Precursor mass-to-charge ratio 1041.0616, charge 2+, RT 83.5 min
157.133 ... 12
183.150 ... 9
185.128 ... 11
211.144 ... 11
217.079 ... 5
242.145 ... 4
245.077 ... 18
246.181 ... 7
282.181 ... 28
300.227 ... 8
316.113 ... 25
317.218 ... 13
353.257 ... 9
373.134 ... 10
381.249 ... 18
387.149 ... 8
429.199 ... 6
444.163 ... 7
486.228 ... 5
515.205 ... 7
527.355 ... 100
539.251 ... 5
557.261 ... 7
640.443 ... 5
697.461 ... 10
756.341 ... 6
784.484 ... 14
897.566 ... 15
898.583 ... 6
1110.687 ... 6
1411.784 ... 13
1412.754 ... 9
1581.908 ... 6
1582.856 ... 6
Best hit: AIDEAGIDADNVLSGIPLAVK
Est. probability: 99%
Modifications: none; Molecular formula: C91H153N23O32; Calculated monoisotopic mass: 2080.1052 Da; Share of listed intensity explained: 81%; Source protein: Glutamyl-tRNA(Gln) amidotransferase subunit A (gatA, Q04M41); Organism: Streptococcus pneumoniae; Measured neutral mass: 2080.109 Da; Order not shown by the fragments: A1-I2, D3-E4, D8-D10, N11-V12, P17-L18, V20-K21
Peak assignments: a2 = 157.133 | internal IP-CO = 183.150 | b2 = 185.128 | internal IP = 211.144 | internal DE = 245.077 | y2 = 246.181 | internal PLA = 282.181 | internal DEA = 316.113 | y3 = 317.218 | internal DEAG = 373.134 | internal GIPL = 381.249 | b4 = 429.199 | y5 = 527.355 | b6-H2O = 539.251 | b6 = 557.261 | y6 = 640.443 | y7 = 697.461 | y8 = 784.484 | y9 = 897.566 | y11 = 1110.687 | y14 = 1411.784 | y16 = 1581.908

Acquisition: Species listed for the study: Streptococcus pneumoniae TIGR4 and Streptococcus pneumoniae D39. Cell lysates of Streptococcus pneumoniae strains TIGR4, a TIGR4 prp deletion mutant and D39 were fractionated by size-exclusion chromatography to identify an unknown protease. Protein bands from SDS-PAGE of the collected fractions were excised and identified by LC-MS/MS. Recorded for this sample: strain: TIGR4; genotype: wild type; material: cell lysate; extract: size-exclusion fractions 4-5, >10 kDa, SDS-PAGE band. The enzyme used for digestion was trypsin. The instrument in this experiment was Q Exactive HF.